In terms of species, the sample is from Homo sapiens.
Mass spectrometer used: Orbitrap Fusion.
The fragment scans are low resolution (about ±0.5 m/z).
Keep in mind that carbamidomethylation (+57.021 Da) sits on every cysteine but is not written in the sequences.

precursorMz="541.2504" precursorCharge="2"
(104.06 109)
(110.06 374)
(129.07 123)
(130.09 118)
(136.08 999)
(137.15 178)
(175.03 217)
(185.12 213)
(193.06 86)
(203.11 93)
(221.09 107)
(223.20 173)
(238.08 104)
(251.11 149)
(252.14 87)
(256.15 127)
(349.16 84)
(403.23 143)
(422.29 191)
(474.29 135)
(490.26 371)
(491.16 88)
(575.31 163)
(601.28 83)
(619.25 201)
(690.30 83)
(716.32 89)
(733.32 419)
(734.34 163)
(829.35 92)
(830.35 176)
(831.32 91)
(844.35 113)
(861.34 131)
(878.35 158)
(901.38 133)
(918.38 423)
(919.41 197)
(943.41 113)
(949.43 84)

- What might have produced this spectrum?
  YGQNESFAR(+10.01)
ID confidence: very strong
Close rivals: n/a

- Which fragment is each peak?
  y1 185.12, a2 193.06, b2-H2O 203.11, b2 221.09, y2-H2O 238.08, y2 256.15, b3 349.16, y3 403.23, y4 490.26, y4 M+1 491.16, y5-H2O 601.28, y5 619.25, y6-NH3 716.32, y6 733.32, y6 M+1 734.34, y7-NH3 844.35, y7 861.34, y8-NH3 901.38, y8 918.38, y8 M+1 919.41

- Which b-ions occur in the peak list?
  b2 and b3.

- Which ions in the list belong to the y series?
  y1, y2, y3, y4, y5, y6, y7 and y8.